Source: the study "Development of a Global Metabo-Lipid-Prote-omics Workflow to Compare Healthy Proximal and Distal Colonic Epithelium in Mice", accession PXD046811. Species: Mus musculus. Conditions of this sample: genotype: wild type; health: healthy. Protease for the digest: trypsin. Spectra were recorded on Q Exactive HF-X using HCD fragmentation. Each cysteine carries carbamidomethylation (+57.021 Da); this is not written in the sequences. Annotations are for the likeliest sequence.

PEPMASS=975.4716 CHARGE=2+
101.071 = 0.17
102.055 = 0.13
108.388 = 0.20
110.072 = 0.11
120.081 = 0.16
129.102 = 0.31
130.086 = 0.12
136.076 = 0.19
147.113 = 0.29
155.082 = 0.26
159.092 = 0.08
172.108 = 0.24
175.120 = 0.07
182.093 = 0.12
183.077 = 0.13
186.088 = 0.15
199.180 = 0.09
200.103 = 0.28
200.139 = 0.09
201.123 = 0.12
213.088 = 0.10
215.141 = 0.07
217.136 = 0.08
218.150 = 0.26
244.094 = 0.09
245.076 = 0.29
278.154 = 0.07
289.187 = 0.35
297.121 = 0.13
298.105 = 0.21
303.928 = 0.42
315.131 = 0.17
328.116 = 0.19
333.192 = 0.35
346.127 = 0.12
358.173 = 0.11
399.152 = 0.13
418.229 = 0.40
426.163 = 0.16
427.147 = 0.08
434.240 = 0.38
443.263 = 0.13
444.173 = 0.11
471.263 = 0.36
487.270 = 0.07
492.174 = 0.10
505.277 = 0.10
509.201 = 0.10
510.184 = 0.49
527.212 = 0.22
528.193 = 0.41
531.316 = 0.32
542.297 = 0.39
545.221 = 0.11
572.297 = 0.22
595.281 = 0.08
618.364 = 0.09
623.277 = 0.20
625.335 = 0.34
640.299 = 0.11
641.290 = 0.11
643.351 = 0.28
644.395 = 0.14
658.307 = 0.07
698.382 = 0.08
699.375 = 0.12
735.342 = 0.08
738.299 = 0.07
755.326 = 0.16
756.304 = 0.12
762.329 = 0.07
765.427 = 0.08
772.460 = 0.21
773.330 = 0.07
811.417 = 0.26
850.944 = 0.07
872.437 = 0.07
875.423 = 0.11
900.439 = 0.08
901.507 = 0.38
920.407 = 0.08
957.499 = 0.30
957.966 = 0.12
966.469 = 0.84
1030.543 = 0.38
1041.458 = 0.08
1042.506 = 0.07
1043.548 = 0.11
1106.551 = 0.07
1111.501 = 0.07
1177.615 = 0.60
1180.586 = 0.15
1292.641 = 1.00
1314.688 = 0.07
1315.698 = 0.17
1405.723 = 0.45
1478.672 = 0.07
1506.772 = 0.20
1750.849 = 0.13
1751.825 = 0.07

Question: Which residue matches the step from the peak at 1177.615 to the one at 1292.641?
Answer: Gap 115.026: aspartate (D), residue mass 115.027.

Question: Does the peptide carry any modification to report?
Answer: None to report.

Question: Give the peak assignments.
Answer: a1 (101.071), imm E (102.055), imm F (120.081), y1-H2O (129.102), y1-NH3 (130.086), y1 (147.113), a2 (172.108), b2-H2O (182.093), b2-NH3 (183.077), b2 (200.103), y2-H2O (200.139), y2-NH3 (201.123), int. TL (215.141), y2 (218.150), int. DE (245.076), y3 (289.187), b3-H2O (297.121), b3-NH3 (298.105), b3 (315.131), int. DET-H2O (328.116), int. DET (346.127), y4 (418.229), b4-H2O (426.163), b4-NH3 (427.147), b4 (444.173), b5-H2O (527.212), b5-NH3 (528.193), y5 (531.316), b5 (545.221), b6-H2O (640.299), y6 (644.395), b6 (658.307), b7-H2O (755.326), b7-NH3 (756.304), y7 (772.460), b7 (773.330), y8 (901.507), b8 (920.407), precursor-H2O^2+ (966.469), y9 (1030.543), y10 (1177.615), y11 (1292.641), y12 (1405.723), y13 (1506.772), y15 (1750.849)

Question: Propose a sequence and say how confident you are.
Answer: QADETLDFEEQILEAAK, 99%